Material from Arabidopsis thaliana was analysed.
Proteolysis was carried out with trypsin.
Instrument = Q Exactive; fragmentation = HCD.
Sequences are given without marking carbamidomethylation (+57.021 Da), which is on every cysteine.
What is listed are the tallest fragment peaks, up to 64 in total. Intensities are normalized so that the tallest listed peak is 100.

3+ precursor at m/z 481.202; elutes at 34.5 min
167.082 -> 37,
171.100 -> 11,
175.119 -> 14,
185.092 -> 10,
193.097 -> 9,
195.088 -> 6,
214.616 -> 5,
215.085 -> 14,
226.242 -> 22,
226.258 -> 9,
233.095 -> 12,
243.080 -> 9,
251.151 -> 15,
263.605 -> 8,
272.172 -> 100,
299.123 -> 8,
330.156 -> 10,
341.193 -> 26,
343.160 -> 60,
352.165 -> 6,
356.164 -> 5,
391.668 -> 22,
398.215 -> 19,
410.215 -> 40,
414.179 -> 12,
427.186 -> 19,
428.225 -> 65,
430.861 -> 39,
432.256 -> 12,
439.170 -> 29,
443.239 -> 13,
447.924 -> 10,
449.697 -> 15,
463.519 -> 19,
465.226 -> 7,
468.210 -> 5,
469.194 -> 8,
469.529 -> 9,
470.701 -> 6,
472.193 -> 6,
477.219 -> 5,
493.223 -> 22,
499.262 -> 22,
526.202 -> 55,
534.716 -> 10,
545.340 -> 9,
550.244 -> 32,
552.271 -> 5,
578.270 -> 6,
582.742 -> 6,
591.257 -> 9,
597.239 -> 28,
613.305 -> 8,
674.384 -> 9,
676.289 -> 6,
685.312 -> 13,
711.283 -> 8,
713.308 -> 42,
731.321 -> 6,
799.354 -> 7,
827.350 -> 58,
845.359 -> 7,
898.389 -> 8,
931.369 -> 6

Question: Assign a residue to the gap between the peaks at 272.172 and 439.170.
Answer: The distance between the peaks is 166.998, which fits the residue mass of serine (S) with phosphorylation, 166.998.

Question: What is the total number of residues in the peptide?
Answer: It has 12 residues.

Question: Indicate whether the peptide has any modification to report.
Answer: Yes, the peptide carries phosphorylation on S10.

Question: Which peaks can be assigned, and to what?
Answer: [(171.10, "y3-H3PO4(2+)"), (175.12, "y1"), (195.09, "internal HG"), (214.62, "y4-H3PO4(2+)"), (233.10, "a2"), (243.08, "b2-H2O"), (251.15, "internal LH"), (263.61, "y4(2+)"), (272.17, "y2"), (299.12, "y5(2+)"), (341.19, "y3-H3PO4"), (356.16, "b3-H2O"), (414.18, "b7-H2O(2+)"), (428.23, "y4-H3PO4"), (439.17, "y3"), (449.70, "b8-H2O(2+)"), (472.19, "internal HGYN"), (493.22, "b4-H2O"), (499.26, "y5-H3PO4"), (526.20, "y4"), (534.72, "y9(2+)"), (550.24, "b5-H2O"), (582.74, "y10-NH3(2+)"), (591.26, "y10(2+)"), (597.24, "y5"), (613.31, "y6-H3PO4"), (711.28, "y6"), (713.31, "b6-H2O"), (731.32, "b6"), (827.35, "b7-H2O"), (845.36, "b7"), (898.39, "b8-H2O"), (931.37, "y8")]

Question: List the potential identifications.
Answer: EMLHGYNASS[Phospho]PR (high)